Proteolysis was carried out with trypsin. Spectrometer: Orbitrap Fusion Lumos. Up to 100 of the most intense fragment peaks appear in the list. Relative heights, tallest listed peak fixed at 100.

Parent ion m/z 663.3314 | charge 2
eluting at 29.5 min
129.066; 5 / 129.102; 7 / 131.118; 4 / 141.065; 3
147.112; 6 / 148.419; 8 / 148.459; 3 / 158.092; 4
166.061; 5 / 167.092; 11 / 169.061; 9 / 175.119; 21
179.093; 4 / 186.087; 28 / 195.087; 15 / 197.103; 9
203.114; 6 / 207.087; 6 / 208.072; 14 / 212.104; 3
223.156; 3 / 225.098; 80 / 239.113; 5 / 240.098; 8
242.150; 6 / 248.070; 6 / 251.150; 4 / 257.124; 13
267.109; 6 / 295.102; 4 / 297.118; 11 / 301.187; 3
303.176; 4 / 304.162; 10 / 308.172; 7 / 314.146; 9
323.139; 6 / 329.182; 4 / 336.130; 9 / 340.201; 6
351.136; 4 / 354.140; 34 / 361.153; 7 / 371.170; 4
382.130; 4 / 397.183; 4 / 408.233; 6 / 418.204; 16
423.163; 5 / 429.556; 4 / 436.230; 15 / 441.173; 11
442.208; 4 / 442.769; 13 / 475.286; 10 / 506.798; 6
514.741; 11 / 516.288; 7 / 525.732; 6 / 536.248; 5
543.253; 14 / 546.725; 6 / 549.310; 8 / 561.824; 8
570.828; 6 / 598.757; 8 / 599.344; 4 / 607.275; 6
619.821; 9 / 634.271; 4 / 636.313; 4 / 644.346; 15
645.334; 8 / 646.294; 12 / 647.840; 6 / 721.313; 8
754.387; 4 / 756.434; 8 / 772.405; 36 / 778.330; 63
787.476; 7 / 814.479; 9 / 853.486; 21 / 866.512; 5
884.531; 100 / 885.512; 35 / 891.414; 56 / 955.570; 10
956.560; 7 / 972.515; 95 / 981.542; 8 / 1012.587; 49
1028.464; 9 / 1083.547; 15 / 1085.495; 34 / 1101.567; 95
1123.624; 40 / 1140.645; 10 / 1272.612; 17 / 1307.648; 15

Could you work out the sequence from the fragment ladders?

Precursor m/z 663.3314, charge 2+, neutral mass 1324.648 Da.

y series read C-terminus first; origin at water plus a proton (19.018):
y1 175.119: +156.101 = R
y2 303.176: +128.057 = Q
y4 516.288: +213.112 = perhaps G + R, or N + V (order unknown)
y5 644.346: +128.058 = Q
y6 772.405: +128.059 = Q
y8 972.515: +200.110 = perhaps L/I + S, or T + V (order unknown)
y9 1101.567: +129.052 = E
Spacing between the final y ion and MH+: 224.09 = perhaps H + S (order unknown)

Start at 1.007 (a proton) and follow the b series from the N-terminus:
b2 225.098: +224.091 = perhaps H + S (order unknown)
b3 354.140: +129.042 = E
b4 441.173: +87.033 = S

Across the two ladders, b 441.173 to the complement of y 772.405: 113.08 = L/I

So far the sequence reads [224.091 Da]ESLQQ[213.112 Da]QR, with masses in place of the unread parts. L is written for L/I.

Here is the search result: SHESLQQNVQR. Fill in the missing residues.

224.091 = SH (calculated 224.091)
213.112 = NV (calculated 213.111)
The whole peptide comes to 1324.648 Da, against 1324.648 measured.

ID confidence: 99%
Peak annotations: [(972.515, "y8"), (1101.567, "y9"), (225.098, "b2"), (772.405, "y6"), (354.140, "b3"), (175.119, "y1"), (1083.547, "y9-H2O"), (644.346, "y5"), (441.173, "b4"), (336.130, "b3-H2O"), (197.103, "a2"), (516.288, "y4"), (207.087, "b2-H2O"), (423.163, "b4-H2O"), (536.248, "b5-H2O"), (158.092, "y1-NH3"), (303.176, "y2"), (329.182, "SLQ internal"), (371.170, "QQN internal")]
Probable co-eluting peptide: LQGHLGSTDNER (2+, m/z 663.82): b2 242.150, y2 304.162, y3 418.204, b4 436.230, b5 549.310, y6 721.313, y7 778.330, y8 891.414, y10 1085.495